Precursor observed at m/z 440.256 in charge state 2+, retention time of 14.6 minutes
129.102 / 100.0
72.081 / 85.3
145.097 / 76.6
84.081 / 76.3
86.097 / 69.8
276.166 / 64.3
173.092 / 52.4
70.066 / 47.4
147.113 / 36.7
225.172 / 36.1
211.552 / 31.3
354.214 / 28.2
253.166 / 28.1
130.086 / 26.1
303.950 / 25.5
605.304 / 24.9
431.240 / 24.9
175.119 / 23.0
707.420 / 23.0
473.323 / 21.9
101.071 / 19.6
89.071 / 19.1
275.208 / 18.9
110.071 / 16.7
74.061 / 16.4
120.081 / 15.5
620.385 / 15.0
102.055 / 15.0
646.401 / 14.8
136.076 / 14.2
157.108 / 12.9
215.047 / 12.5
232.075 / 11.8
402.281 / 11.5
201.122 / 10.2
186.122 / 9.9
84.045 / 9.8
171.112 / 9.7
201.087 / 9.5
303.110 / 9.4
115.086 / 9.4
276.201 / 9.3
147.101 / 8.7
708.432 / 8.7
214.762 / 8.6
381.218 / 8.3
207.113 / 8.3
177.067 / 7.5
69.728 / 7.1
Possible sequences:
  TASFAVRK 0.99
Chemical formula: C39H66N12O11
Calculated mass: 878.4974 Da
Explained intensity: 47%
Source protein: Sorting and assembly machinery component 50 homolog (Samm50, Q8BGH2)
Residues: 241-248
Organism: Mus musculus
Ion assignments: y1 = 147.113, y3 = 402.281, y4 = 473.323, y5 = 620.385, y6 = 707.420, y6 2+ = 354.214, b2 = 173.092, y1-H2O = 129.102, y1-NH3 = 130.086, y7-NH3 2+ = 381.218, a1 = 74.061, a2 = 145.097, immonium V = 72.081, immonium K-NH3 = 84.081, immonium F = 120.081

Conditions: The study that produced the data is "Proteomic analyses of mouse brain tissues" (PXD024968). The sample is from Mus musculus. Digestion was done with trypsin. Mass spectrometer Q Exactive HF, fragmentation HCD.